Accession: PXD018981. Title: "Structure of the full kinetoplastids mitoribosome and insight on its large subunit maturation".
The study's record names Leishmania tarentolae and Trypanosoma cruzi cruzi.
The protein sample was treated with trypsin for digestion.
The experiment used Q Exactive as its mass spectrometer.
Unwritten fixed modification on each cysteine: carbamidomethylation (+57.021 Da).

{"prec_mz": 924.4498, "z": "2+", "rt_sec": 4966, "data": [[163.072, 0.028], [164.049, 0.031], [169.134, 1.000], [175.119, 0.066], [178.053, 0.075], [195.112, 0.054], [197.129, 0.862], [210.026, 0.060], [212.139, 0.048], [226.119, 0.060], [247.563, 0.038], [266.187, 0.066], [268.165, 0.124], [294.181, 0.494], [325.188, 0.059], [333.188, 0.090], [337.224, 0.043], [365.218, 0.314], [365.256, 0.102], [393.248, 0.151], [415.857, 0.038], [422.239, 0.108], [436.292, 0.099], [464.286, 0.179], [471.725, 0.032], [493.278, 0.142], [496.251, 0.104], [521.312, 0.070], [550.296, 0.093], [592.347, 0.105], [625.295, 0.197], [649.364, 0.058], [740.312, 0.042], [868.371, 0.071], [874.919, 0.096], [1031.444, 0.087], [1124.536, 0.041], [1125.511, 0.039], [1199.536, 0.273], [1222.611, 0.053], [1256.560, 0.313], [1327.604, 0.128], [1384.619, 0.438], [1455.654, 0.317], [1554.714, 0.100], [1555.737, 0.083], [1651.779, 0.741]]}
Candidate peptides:
1. VPPVAGAGPAYQDEYGTR [99%]
Modifications: none; Molecular formula: C82H122N22O27; Monoisotopic mass: 1846.8850 Da; Share of listed intensity explained: 92%; Bond coverage: 15 of 17; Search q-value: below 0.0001; Protein: Uncharacterized protein (LtaPh_0508800, A0A640K953); Location: 116-133; Order taken from the database: P9-A10, G16-T17
Peak identities: a_2 169.134; b_2 197.129; y_16 1651.779; b_3 294.181; y_13 1384.619; y_14 1455.654; int(PPVA) 365.218; y_11 1256.560; y_10 1199.536; y_5 625.295; b_5 464.286; b_4 393.248; int(PPVAGA) 493.278; y_12 1327.604; int(PVA) 268.165; int(PPVAG) 422.239; b_7 592.347; y_4 496.251; a_4 365.256; y_15 1554.714; a_5 436.292; y_17²⁺ 874.919; y_3 333.188; y_8 1031.444; b_16-NH3 1555.737; y_7 868.371; b_6 521.312; y_1 175.119; a_3 266.187; int(AGP) 226.119; int(PVAG) 325.188; b_8 649.364; int(PP) 195.112; y_6 740.312